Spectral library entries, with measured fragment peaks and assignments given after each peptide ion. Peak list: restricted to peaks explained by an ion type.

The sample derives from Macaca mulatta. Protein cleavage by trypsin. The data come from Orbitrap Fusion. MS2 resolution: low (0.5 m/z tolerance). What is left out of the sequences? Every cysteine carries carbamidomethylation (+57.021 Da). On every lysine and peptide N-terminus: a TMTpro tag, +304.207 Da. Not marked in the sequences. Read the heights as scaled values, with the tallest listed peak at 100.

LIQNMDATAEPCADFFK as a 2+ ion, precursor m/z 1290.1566
451.22	8	y1
531.28	6	b2
598.38	6	y2
745.38	26	y3 or a4
860.44	9	y4
904.45	10	b5
1019.46	36	b6
1020.46	15	b6 M+1
1090.49	14	b7
1091.48	11	y6
1188.53	100	y7
1189.49	55	y7 M+1
1191.59	19	b8
1192.54	8	b8 M+1
1244.58	9	b9-H2O
1245.43	5	b9-H2O M+1
1262.60	12	b9
1263.60	9	b9 M+1
1317.55	16	y8
1318.53	7	y8 M+1
1374.67	5	b10-NH3
1388.60	14	y9
1389.67	10	y9 M+1
1391.62	82	b10
1392.56	50	b10 M+1
1489.69	16	y10
1490.66	9	y10 M+1
1560.69	27	y11
1561.74	22	y11 M+1
1675.70	11	y12
1676.73	11	y12 M+1
1719.71	6	b13
1834.84	11	b14
1835.82	14	b14 M+1
1920.75	6	y14
1921.78	7	y14 M+1
How sure: 0.99

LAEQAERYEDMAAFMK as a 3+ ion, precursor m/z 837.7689
451.23	26	y1
582.31	33	y2
583.26	8	y2 M+1
618.30	13	b3
697.80	16	b9^2+
729.41	40	y3
730.35	15	y3 M+1
755.32	100	b10^2+
800.52	24	y4
856.86	18	b12^2+
871.36	7	y5
891.86	42	b13^2+
946.47	8	b6
965.89	25	b14^2+
1002.47	64	y6
1003.44	43	y6 M+1
1030.91	14	b15^2+
1047.43	8	y15^2+
1117.52	18	y7
1509.77	7	b10
How sure: 0.99

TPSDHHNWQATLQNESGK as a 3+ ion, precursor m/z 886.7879
406.23	16	b1
508.34	19	y2
547.25	18	b7^2+
595.40	53	y3
596.39	15	y3 M+1
704.35	66	b9^2+
705.40	100	b4
724.46	22	y4
739.92	28	b10^2+
781.35	46	b11-H2O^2+
790.41	14	b11^2+
837.91	38	b12-H2O^2+
838.44	97	y5
839.51	20	y5 M+1
842.41	27	b5
843.37	13	b5 M+1
847.01	21	b12^2+
908.99	14	y13^2+
910.96	25	b13^2+
949.47	27	y6-NH3
966.52	54	y6
967.49	17	y6 M+1
968.09	16	b14^2+
977.53	49	y14^2+
979.48	20	b6
980.42	13	b6 M+1
1032.50	31	b15^2+
1079.64	37	y7
1080.61	17	y7 M+1
1180.68	33	y8
1181.73	14	y8 M+1
1251.68	57	y9
1379.75	17	y10
How sure: 0.99